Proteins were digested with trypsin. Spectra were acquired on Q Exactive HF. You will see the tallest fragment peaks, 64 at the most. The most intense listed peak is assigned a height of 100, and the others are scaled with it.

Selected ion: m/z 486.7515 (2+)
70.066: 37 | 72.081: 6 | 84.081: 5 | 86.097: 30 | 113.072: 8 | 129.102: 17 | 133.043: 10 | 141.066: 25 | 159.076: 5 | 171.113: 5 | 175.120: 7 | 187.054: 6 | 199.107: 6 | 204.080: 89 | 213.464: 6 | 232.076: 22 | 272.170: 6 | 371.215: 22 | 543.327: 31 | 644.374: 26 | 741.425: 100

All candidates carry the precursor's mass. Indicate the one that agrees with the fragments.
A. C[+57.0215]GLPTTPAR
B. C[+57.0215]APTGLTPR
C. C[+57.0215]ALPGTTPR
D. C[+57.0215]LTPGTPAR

Candidate B, C[+57.0215]APTGLTPR. The b and y ion matches total 1 for A, 7 for B, 5 for C and 1 for D.

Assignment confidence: near certain, 99%
Explained peaks:
| m/z | ion |
|---|---|
| 70.066 | imm P |
| 86.097 | imm L/I |
| 133.043 | a1 |
| 141.066 | int. TG-H2O |
| 159.076 | int. TG |
| 171.113 | int. GL |
| 175.120 | y1 |
| 199.107 | int. PT |
| 204.080 | a2 |
| 232.076 | b2 |
| 272.170 | y2 |
| 371.215 | y7^2 |
| 543.327 | y5 |
| 644.374 | y6 |
| 741.425 | y7 |